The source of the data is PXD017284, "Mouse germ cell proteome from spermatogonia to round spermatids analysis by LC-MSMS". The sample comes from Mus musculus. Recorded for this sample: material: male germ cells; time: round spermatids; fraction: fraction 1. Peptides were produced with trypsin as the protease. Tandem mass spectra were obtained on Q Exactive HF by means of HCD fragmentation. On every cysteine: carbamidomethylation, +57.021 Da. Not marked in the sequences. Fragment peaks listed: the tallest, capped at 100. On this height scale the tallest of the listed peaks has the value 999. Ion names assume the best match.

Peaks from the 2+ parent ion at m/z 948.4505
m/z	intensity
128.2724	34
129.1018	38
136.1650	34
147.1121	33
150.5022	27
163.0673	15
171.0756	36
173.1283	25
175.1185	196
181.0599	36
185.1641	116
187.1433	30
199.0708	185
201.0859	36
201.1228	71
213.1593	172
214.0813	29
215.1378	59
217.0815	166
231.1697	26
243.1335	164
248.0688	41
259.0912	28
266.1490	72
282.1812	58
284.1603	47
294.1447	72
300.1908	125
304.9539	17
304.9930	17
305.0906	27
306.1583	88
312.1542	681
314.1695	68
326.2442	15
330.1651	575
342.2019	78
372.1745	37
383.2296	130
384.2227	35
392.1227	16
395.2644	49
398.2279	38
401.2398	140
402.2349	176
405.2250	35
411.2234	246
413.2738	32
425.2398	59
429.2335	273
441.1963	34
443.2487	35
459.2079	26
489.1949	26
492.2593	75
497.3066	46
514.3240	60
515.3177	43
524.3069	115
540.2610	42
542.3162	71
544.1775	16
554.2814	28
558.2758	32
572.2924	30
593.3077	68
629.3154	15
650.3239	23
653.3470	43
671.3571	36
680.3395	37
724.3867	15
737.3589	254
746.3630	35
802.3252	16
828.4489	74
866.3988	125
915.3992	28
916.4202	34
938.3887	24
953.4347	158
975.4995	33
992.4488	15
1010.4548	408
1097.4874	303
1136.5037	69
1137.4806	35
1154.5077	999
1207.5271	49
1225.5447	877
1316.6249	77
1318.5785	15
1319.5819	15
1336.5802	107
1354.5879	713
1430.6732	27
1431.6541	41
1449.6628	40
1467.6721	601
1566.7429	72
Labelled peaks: 175.1185 is y1 +R, 306.1583 is y2 +M, 405.2250 is y3 +V, 492.2593 is y4 +S, 593.3077 is y5 +T, 680.3395 is y6 +S, 737.3589 is y7 +G, 866.3988 is y8 +E, 953.4347 is y9 +S, 1010.4548 is y10 +G, 1097.4874 is y11 +S, 1154.5077 is y12 +G, 1225.5447 is y13 +A, 1354.5879 is y14 +E, 1467.6721 is y15 +L, 1566.7429 is y16 +V, 217.0815 is b2 +ES, 330.1651 is b3 +L, 429.2335 is b4 +V, 542.3162 is b5 +L, 671.3571 is b6 +E, 992.4488 is y10-H2O, 1136.5037 is y12-H2O, 1137.4806 is y12-NH3, 1207.5271 is y13-H2O, 1336.5802 is y14-H2O, 1449.6628 is y15-H2O, 199.0708 is b2-H2O, 312.1542 is b3-H2O, 411.2234 is b4-H2O, 524.3069 is b5-H2O, 653.3470 is b6-H2O, 724.3867 is b7-H2O, 401.2398 is a4, 514.3240 is a5, 173.1283 is int SL-CO, 185.1641 is int LV-CO, 201.0859 is int EA, 201.1228 is int SL, 213.1593 is int LV, 215.1378 is int LE-CO, 243.1335 is int LE, 282.1812 is int SLV-H2O, 300.1908 is int SLV, 314.1695 is int LEA, 326.2442 is int LVL, 342.2019 is int VLE, 413.2738 is int SLVL
Best hit: ESLVLEAGSGSEGSTSVMR (prob. 99%)
Elemental formula: C76H130N22O32S
Mass error: -4.1 ppm
Intensity explained: 82%
Bond coverage: 17 of 18
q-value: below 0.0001
Protein's organism: Mus musculus
Precursor neutral mass: 1894.886 Da